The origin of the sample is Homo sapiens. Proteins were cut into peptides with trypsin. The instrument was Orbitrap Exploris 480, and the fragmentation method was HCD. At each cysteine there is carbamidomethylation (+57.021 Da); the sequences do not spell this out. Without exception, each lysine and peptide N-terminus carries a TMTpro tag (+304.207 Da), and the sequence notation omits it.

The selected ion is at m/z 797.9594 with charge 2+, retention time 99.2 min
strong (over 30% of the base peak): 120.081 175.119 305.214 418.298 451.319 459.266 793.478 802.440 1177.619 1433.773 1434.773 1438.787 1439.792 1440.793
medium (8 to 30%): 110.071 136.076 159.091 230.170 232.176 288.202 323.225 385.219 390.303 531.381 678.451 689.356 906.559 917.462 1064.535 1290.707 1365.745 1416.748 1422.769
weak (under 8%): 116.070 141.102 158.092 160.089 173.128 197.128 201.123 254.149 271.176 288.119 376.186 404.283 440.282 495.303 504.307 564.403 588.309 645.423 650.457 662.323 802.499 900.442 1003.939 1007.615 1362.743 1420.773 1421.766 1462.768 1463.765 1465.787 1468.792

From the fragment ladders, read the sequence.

For precursor m/z 797.9594 and charge 2+: neutral mass 1593.904 Da.

y ladder from the C-terminus, baseline water + proton = 19.018:
y1 175.119: +156.101 = R
y2 288.202: +113.083 = L/I
y4 459.266: +171.064 = a gap (could be G + N, in either order)
y5 588.309: +129.043 = E
y6 689.356: +101.047 = T
y7 802.440: +113.084 = L/I
y8 917.462: +115.022 = D
y9 1064.535: +147.073 = F
y10 1177.619: +113.084 = L/I
From the final y ion to the whole peptide (MH+): 417.29 = L/I with the terminal +304.21

The b series is read from the N-terminus and starts from a proton (1.007):
b1 418.298: +417.291 = L/I with the terminal +304.21
b2 531.381: +113.083 = L/I
b3 678.451: +147.070 = F
b4 793.478: +115.027 = D
b5 906.559: +113.081 = L/I
b6 1007.615: +101.056 = T

Combined: LLFDLTE{171.064}LR. These steps give only the mass of each gap. L = Leu or Ile.

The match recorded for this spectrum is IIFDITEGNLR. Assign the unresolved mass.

The gap of 171.064 is GN, calculated 171.064.
Calculated mass 1593.905 Da; observed 1593.904 Da.

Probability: 99%
Fragment annotation: 120.081 = imm. F | 158.092 = y1-NH3 | 175.119 = y1 | 271.176 = y2-NH3 | 288.119 = internal-TEG | 288.202 = y2 | 305.214 = whole tag | 376.186 = internal-IFD | 385.219 = y3-NH3 | 390.303 = a1 | 418.298 = b1 | 459.266 = y4 | 531.381 = b2 | 588.309 = y5 | 650.457 = a3 | 678.451 = b3 | 689.356 = y6 | 793.478 = b4 | 802.440 = y7 | 900.442 = y8-NH3 | 906.559 = b5 | 917.462 = y8 | 1007.615 = b6 | 1064.535 = y9 | 1177.619 = y10